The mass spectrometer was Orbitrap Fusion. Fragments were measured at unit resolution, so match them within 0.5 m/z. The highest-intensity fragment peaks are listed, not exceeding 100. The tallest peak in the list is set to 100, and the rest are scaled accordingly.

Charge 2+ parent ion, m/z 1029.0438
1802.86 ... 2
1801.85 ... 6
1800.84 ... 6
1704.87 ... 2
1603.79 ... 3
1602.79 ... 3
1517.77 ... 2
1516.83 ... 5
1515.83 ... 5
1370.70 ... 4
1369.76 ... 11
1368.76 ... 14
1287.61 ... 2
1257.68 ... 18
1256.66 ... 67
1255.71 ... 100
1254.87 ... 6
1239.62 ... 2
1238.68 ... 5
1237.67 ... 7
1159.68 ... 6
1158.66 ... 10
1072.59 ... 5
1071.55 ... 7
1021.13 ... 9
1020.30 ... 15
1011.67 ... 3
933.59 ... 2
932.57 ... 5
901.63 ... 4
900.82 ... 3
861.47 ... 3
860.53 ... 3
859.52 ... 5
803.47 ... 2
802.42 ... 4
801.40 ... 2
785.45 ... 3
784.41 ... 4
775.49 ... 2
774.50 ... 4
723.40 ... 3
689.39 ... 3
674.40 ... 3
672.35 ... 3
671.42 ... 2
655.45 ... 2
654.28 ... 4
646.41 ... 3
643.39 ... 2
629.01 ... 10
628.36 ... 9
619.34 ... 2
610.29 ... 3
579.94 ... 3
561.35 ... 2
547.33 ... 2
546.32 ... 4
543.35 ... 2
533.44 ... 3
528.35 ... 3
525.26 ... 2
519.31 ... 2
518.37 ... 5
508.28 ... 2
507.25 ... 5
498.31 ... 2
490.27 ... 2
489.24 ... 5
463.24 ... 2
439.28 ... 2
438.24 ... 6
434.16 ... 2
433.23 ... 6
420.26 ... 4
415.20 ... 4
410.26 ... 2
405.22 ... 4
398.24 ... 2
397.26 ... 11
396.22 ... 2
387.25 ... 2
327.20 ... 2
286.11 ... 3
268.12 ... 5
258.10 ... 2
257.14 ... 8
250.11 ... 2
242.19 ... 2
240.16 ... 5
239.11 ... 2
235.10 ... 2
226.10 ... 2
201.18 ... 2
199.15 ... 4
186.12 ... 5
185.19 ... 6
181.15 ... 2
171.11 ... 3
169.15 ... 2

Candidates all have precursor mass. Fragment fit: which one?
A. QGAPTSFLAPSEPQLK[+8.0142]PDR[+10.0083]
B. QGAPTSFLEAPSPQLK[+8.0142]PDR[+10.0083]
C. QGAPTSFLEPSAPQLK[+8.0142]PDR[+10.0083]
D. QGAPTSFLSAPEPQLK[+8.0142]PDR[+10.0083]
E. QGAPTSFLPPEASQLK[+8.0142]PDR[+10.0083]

Option: E; peptide: QGAPTSFLPPEASQLK[+8.0142]PDR[+10.0083].

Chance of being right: 0.99
Identified fragments:
- y11, 1255.71
- y11 iso1, 1256.66
- precursor-H2O^2, 1020.30
- y12, 1368.76
- y12 iso1, 1369.76
- y3, 397.26
- y10, 1158.66
- y5-H2O or y11^2, 628.36
- b3, 257.14
- y11-H2O, 1237.67
- y1, 185.19
- b5-NH3, 438.24
- y10 iso1, 1159.68
- b3-NH3, 240.16
- y13, 1515.83
- b2, 186.12
- y13 iso1, 1516.83
- y8, 932.57
- b8, 802.42
- b8-H2O, 784.41
- y7, 861.47
- y4, 533.44
- y10^2, 579.94
- y14 iso1, 1603.79
- y14, 1602.79
- b7-NH3, 672.35
- y5, 646.41
- b7, 689.39
- b8 iso1, 803.47
- b6-NH3, 525.26
- b5-NH3 iso1, 439.28
- y8 iso1, 933.59
- b3-H2O, 239.11
- b2-NH3, 169.15
- y3 iso1, 398.24
- b7-H2O, 671.42